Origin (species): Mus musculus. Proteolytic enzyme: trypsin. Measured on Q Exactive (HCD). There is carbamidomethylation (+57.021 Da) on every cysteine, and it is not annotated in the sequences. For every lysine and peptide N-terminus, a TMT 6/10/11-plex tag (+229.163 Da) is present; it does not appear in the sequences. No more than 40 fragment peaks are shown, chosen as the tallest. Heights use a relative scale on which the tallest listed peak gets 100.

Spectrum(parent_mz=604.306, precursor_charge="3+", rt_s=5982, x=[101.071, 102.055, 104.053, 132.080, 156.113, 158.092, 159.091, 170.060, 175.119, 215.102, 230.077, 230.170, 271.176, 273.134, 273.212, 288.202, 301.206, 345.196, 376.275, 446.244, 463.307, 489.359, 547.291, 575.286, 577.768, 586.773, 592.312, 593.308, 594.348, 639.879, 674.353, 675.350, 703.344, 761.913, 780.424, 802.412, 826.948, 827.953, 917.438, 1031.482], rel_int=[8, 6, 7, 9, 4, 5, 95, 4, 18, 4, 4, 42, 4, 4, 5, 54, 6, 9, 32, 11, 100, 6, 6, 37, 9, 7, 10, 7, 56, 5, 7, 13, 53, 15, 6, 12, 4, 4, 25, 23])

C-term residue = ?
Lysine (K).

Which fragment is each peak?
463.31,y2
159.09,Imm-W
594.35,y3
703.34,b4
230.17,tag ion
575.29,b3
376.28,y1
917.44,b6
1031.48,b7
675.35,a4
802.41,b5
446.24,b2
345.20,b1
101.07,Imm-Q
104.05,Imm-M
780.42,y4
547.29,a3
102.06,Imm-E
215.10,int. VD
230.08,int. DN

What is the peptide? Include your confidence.
DTEQVDNWMSK (confidence 99%)